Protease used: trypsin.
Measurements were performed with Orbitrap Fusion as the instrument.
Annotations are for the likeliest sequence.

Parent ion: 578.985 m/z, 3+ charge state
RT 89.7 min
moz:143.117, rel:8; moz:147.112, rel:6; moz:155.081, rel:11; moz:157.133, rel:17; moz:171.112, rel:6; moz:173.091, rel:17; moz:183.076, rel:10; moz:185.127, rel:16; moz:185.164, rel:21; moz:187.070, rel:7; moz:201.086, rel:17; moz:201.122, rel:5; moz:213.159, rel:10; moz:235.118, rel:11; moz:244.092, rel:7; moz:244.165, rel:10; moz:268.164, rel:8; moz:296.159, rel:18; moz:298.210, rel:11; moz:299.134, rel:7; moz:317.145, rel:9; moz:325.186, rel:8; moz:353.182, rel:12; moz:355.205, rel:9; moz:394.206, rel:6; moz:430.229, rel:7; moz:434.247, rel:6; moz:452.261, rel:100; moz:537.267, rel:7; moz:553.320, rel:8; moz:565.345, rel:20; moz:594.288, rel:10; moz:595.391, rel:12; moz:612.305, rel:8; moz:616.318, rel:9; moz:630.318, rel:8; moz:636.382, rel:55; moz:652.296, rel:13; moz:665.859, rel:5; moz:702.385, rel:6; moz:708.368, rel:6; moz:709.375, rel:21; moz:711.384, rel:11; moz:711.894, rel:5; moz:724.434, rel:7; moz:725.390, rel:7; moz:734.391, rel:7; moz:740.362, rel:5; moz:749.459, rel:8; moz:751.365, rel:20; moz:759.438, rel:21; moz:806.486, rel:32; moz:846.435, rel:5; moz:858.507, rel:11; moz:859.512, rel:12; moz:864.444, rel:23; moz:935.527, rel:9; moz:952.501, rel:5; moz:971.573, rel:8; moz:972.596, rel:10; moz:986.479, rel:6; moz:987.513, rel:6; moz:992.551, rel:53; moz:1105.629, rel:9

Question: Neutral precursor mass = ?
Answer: 1733.933 Da; that is (m/z − 1.00728) times 3.

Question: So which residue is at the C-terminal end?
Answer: K, that is, lysine.

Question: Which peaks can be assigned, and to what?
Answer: 147.112 y1+ +K, 355.205 y3+ +HA, 452.261 y4+ +P, 565.345 y5+ +I, 636.382 y6+ +A, 749.459 y7+ +I, 806.486 y8+ +G, 935.527 y9+ +E, 992.551 y10+ +G, 1105.629 y11+ +I, 553.320 y11++, 711.384 y15++, 201.086 b2+ +EA, 630.318 b7+, 986.479 b11+, 201.122 y2-NH3+, 434.247 y4-H2O+, 702.385 y15-H2O++, 183.076 b2-H2O+, 296.159 b3-H2O+, 353.182 b4-H2O+, 612.305 b7-H2O+, 725.390 b8-H2O+, 173.091 a2+, 143.117 LG-CO internal, 157.133 AL-CO internal, 171.112 LG internal, 185.127 AL internal, 187.070 GE internal, 235.118 PH internal, 244.092 GEG internal, 298.210 IAI internal, 317.145 GSTA internal

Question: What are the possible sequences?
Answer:
  EALGSTAIGEGIAIPHAK: 99%